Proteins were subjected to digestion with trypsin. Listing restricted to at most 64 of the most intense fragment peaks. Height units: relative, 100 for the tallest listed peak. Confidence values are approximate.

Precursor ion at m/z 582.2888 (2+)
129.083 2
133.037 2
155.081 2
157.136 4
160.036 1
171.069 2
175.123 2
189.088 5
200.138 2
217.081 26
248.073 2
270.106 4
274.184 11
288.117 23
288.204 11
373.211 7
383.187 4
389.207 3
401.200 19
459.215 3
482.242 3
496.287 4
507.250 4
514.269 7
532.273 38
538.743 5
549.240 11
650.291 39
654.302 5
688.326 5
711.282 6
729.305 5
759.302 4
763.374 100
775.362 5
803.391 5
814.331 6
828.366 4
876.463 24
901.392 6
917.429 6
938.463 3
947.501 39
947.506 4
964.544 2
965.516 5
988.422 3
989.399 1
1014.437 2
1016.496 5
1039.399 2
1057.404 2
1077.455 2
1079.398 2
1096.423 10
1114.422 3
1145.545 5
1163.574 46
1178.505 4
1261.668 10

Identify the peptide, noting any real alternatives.
1. SEAILTC(+57.02)DVR - firm

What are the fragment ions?
  274.184 y2
  389.207 y3
  549.240 y4
  650.291 y5
  763.374 y6
  876.463 y7
  947.501 y8
  217.081 b2
  288.117 b3
  401.200 b4
  775.362 b7
  270.106 b3-H2O
  383.187 b4-H2O
  189.088 a2
  1163.574 prec

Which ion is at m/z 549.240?
For m/z 549.240, the assignment is y4: the last 4 residues (CDVR), charge 1+.

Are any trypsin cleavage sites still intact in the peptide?
None.